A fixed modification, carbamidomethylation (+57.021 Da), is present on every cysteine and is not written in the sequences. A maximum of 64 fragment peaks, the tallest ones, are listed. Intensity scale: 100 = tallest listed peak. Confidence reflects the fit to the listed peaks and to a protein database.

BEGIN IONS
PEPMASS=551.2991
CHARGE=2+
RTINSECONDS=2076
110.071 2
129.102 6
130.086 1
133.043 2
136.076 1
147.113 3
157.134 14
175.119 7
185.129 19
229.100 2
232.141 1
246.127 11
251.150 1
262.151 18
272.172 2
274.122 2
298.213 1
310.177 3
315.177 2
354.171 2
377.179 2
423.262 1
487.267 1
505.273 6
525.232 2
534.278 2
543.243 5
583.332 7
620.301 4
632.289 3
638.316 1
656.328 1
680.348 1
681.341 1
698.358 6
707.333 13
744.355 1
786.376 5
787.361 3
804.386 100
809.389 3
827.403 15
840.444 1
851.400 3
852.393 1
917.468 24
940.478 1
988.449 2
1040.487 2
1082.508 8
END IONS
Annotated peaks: y(7) at 804.39, y(8) at 917.47, b(2) at 185.13, y(2) at 262.15, a(2) at 157.13, y(6) at 707.33, y(1) at 175.12, y(4) at 505.27, internal PSDKD at 543.24, y(7)-H2O at 786.38, y(5) at 620.30, y(7)-NH3 at 787.36, y(6) 2+ at 354.17, y(3) at 377.18, b(3) at 298.21, b(8) at 840.44, y(4)-H2O at 487.27
Candidate: AILPSDKDSR
Posterior probability: 0.99
Mods: none
Calculated monoisotopic mass: 1100.5826 Da
Explained intensity: 69%
Cleavages seen: 8 of 9
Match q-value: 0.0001
Protein: Ropporin-1-like protein (g.24510, A0A1B6FFD7)
Measured neutral mass: 1100.584 Da
Order not shown by the fragments: A1-I2

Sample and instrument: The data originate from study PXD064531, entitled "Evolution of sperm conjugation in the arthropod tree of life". The sample: organism: Cuerna striata; material: spermatostyles (pooled from several males); extract: SDS-PAGE gel slice, in-gel tryptic digest; fraction: gel slice 2. Digestion was done with trypsin. What were the spectra measured on? Orbitrap Fusion Lumos.